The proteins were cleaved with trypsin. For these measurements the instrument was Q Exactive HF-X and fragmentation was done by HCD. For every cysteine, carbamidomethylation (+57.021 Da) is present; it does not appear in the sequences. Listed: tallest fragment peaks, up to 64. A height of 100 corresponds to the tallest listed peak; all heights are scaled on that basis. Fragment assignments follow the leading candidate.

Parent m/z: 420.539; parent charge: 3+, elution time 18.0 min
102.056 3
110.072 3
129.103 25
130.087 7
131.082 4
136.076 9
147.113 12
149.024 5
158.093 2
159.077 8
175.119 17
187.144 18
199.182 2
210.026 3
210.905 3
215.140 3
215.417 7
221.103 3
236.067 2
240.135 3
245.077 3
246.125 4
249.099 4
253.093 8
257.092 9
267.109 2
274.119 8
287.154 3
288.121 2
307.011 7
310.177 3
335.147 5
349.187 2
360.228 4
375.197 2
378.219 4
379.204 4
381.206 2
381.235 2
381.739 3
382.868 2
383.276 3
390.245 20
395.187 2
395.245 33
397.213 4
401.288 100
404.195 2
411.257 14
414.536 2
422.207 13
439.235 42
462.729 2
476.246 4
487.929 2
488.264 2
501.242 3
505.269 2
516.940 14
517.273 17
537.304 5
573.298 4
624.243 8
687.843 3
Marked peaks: {"175.119": "y1", "375.197": "y3", "476.246": "y4", "573.298": "y5", "287.154": "y5^2", "267.109": "b2", "158.093": "y1-NH3", "249.099": "b2-H2O", "102.056": "a1", "414.536": "precursor-H2O^3", "110.072": "immonium H", "136.076": "immonium Y"}
Peptide call: EHYEKPTAER
Confidence: fairly high
Other possibilities: none close
Elemental formula: C54H82N16O19
Calculated monoisotopic mass: 1258.5942 Da
Cleavages seen: 5 of 9
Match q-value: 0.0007
Precursor neutral mass: 1258.595 Da
Order not shown by the fragments: E1-H2, Y3-K5, A8-E9